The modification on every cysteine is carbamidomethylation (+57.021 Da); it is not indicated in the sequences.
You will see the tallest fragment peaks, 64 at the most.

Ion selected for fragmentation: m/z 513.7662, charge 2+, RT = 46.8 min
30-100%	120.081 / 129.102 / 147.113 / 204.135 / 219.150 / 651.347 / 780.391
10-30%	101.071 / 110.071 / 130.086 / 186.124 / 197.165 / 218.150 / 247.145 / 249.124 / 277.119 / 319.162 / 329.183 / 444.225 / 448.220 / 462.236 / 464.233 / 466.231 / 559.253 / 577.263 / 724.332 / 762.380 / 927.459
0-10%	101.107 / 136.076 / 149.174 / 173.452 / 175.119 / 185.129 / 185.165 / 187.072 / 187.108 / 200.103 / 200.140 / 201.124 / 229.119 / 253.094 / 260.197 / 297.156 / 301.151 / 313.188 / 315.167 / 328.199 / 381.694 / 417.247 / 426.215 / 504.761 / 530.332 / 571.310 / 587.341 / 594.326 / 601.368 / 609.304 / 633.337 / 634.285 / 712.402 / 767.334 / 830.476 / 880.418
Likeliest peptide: VFEGKFN[Deamidated]GK (99%)
Matched intensity: 72%
Backbone bonds with an ion: 8 of 8
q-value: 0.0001
Protein: 6,7-dimethyl-8-ribityllumazine synthase (ribH, Q8RIR4)
Residues: 3-11
Protein's organism: Fusobacterium nucleatum
Order not shown by the fragments: none
Peak assignments:
129.102: y1-H2O
120.081: immonium F
219.150: a2
780.391: y7
651.347: y6
204.135: y2
147.113: y1
466.231: y4
927.459: y8
130.086: y1-NH3
186.124: y2-H2O
762.380: y7-H2O
247.145: b2
448.220: y4-H2O
249.124: internal FE-CO
319.162: y3
464.233: y8^2+
462.236: internal FEGK
277.119: internal FE
504.761: precursor-H2O^2+
381.694: y7-H2O^2+
187.108: y2-NH3
594.326: y5
880.418: b8
297.156: internal EGK-H2O
301.151: y3-H2O
315.167: internal EGK
101.107: immonium K
187.072: internal EG

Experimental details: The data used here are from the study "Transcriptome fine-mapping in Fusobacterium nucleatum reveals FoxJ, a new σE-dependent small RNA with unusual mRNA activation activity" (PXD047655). The sample material stems from Fusobacterium nucleatum subsp. nucleatum ATCC 23726. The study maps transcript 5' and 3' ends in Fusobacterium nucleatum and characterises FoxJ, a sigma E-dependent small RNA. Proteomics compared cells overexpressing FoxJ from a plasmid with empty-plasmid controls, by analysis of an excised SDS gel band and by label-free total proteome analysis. Sample conditions: strain: ATCC 23726; material: cells; genome: NZ_CP028109.1. The peptides result from digestion with trypsin. Acquisition details: instrument Orbitrap Fusion, fragmentation HCD.